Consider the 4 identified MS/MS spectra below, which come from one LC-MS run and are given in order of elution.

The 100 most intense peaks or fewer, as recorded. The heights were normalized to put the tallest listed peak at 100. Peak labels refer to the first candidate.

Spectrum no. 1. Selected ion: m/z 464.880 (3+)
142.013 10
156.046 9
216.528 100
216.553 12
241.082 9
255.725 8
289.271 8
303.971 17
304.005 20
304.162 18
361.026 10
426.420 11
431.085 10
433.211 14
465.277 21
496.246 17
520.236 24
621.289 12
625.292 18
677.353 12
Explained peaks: y4 (520.24), y2 (304.16), b5-H2O (625.29), b4-H2O (496.25), y3 (433.21), y5 (621.29), b2-H2O (241.08)
Match: EEVREETSEER
Probability: 0.90
Protein's organism: Bos taurus

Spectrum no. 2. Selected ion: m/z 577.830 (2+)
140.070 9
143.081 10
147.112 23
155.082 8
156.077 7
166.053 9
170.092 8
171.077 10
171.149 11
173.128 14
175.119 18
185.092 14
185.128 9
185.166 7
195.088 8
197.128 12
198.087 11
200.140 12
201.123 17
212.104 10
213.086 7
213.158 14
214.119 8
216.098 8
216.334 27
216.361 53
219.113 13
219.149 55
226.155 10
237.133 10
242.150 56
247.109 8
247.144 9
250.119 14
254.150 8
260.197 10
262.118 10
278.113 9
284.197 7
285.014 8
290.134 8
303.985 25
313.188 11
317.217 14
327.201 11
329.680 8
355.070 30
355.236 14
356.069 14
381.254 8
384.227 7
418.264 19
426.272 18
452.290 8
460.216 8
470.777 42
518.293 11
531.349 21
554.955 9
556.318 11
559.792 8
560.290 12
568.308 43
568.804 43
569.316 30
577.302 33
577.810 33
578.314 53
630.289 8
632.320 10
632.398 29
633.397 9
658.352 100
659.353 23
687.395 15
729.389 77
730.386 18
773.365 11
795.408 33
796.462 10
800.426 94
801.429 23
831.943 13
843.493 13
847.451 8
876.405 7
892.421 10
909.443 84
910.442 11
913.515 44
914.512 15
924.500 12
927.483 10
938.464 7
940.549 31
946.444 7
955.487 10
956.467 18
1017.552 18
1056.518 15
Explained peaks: y6 (658.35), y8 (800.43), y7 (729.39), b3 (242.15), y9 (913.52), y6 M+1 (659.35), y8 M+1 (801.43), b5 (426.27), y1 (175.12), y7 M+1 (730.39), y9 M+1 (914.51), b4 (355.24), b2 (143.08), y6++ (329.68), internal AVL (284.20)
Match: AAVLAAPSGLER
Probability: 0.99
Protein's organism: Bos taurus

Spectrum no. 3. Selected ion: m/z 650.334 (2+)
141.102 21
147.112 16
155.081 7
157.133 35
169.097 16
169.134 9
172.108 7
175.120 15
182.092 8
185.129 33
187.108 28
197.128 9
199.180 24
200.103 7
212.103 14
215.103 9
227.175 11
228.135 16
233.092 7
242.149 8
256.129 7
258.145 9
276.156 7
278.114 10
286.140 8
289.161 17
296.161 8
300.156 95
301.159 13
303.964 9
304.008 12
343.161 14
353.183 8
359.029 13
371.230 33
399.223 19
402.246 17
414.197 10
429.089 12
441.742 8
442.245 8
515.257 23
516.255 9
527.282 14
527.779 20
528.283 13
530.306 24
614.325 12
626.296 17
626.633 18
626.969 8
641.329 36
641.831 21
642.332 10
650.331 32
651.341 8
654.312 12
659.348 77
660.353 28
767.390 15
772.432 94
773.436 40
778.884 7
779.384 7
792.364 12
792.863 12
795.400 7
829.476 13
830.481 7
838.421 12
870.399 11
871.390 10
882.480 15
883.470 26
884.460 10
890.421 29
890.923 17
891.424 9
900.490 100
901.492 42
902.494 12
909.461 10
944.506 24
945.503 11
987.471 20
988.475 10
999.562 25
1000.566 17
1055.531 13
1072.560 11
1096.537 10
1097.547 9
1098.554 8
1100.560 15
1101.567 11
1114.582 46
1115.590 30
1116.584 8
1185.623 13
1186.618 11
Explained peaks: parent-H2O++ (641.33), parent++ (650.33), b5-H2O (515.26), parent-H2O++ M+1 (641.83), y8 (987.47), y1 (147.11), y6 (767.39), y9 (1100.56), y5 (654.31), y9 M+1 (1101.57), parent-H2O++ M+2 (642.33), y8 M+1 (988.48), b4-NH3 (353.18), b3-NH3 (296.16), b2-H2O (182.09), a2 (172.11), b2 (200.10)
Match: QALGYLEQSYK
Probability: 0.90
Protein's organism: Bos taurus
Probably mixed in: LADVQIEQLNR [z=2] - y1 (175.12), b2 (185.13), y2 (289.16), b3 (300.16), b4 (399.22), y3 (402.25), b5 (527.28), y4 (530.31), y5 (659.35), y6 (772.43), y7 (900.49), y8 (999.56), y9 (1114.58), y10 (1185.62)

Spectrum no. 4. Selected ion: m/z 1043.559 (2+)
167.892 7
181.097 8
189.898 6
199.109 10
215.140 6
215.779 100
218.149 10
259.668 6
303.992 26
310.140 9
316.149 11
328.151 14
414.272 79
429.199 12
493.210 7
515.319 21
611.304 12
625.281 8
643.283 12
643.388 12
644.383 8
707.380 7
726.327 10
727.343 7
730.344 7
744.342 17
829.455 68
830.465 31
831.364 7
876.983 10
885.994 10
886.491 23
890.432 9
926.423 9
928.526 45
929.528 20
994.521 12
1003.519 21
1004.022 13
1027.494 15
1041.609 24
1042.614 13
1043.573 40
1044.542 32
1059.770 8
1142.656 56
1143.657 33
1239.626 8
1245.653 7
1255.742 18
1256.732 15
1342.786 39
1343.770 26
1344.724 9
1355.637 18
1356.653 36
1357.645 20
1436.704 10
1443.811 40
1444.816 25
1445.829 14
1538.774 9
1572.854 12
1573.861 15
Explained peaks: y4 (414.27), y7 (829.46), y10 (1142.66), y8 (928.53), y13 (1443.81), y12 (1342.79), y10 M+1 (1143.66), y7 M+1 (830.47), y13 M+1 (1444.82), y9 (1041.61), y5 (515.32), y8 M+1 (929.53), y11 (1255.74), b7 (744.34), b10-H2O (1027.49), y14 M+1 (1573.86), internal PTE (328.15), y13 M+2 (1445.83), y9 M+1 (1042.61), y6 (643.39), y14 (1572.85), b6 (643.28), internal PTET (429.20), b3 (316.15), internal PT (199.11), b7-H2O (726.33), y16++ (885.99), y2 (218.15), y16-H2O++ (876.98), internal PTE-H2O (310.14), b6-H2O (625.28), b12-H2O (1239.63), internal PT-H2O (181.10), b8 (831.36), internal LT (215.14)
Match: ISDPTETSLTLVWQTPVAK
Probability: 0.99
Protein's organism: Bos taurus

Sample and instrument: The sample was obtained from Bos taurus. The study asks how a high versus moderate plane of nutrition from 2 to 12 weeks of age affects the proteome of the hypothalamic arcuate nucleus in dairy bull calves, in the context of earlier reproductive development. Arcuate nucleus tissue was collected at 12 weeks of age from calves in both diet groups and analysed by label-free proteomics, alongside miRNA and mRNA sequencing. Conditions of this sample: material: hypothalamic arcuate nucleus. Digested with trypsin. Acquired on Q Exactive HF with HCD.